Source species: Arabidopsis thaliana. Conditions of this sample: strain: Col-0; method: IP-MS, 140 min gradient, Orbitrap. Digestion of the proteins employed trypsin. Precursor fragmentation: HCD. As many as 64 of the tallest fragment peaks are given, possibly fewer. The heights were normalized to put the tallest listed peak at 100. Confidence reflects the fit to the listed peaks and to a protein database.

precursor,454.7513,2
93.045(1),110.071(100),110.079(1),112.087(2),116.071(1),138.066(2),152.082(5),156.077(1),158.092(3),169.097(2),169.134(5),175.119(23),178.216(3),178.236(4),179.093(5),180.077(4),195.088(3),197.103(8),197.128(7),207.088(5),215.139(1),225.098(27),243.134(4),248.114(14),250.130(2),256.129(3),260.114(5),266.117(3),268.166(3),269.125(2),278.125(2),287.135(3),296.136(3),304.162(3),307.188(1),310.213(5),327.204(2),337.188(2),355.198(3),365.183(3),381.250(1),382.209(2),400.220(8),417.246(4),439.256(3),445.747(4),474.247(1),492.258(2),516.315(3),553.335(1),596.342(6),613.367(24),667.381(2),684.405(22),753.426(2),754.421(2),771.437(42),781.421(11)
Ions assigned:
immonium H	110.071
immonium R-NH3	112.087
y(1)-NH3	158.092
int AP	169.097
int PV-CO	169.134
y(1)	175.119
a(2)	197.103
int PV	197.128
b(2)-H2O	207.088
int LE-CO	215.139
b(2)	225.098
int LE	243.134
int SAP	256.129
int APV	268.166
b(3)-H2O	278.125
y(2)-NH3	287.135
b(3)	296.136
y(2)	304.162
y(5)^2	307.188
int PVL	310.213
int SAPV	355.198
int APVL	381.250
y(3)-NH3	400.220
y(3)	417.246
int PVLE	439.256
prec-H2O^2	445.747
b(5)-H2O	474.247
b(5)	492.258
y(4)	516.315
y(5)-NH3	596.342
y(5)	613.367
y(6)-NH3	667.381
y(6)	684.405
y(7)-H2O	753.426
y(7)	771.437
Best candidate: HSAPVLER, confident, 99%
PTMs: none
Elemental formula: C39H65N13O12
Cleavages seen: 7 of 7
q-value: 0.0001
Residues whose order the peaks leave open: none